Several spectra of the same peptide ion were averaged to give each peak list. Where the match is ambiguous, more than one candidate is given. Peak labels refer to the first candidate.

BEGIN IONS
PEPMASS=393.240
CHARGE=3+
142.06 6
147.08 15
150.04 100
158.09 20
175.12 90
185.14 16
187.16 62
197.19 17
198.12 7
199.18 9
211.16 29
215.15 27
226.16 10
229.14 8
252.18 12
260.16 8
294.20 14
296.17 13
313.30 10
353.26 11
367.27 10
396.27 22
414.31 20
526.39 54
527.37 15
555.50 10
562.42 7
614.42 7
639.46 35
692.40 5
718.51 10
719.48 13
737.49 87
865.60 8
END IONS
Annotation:
- y1, 175.12
- a2, 187.16
- b2-18, 197.19
- b2, 215.15
- y2-18, 294.20
- b3-18, 296.17
- y3-17, 396.27
- a4, 414.31
- y4, 526.39
- y4+i, 527.37
- y5, 639.46
- y6-18, 718.51
- y6-17, 719.48
First choice: VDVKPLITHR (90%)
PTMs: none
Formula: C53H92N16O14
Order taken from the database: V1-D2, V3-P5, I7-H9

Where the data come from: Material from Zea mays was analysed. Note that fragmentation was by HCD. Fragment tolerance: 0.5 m/z.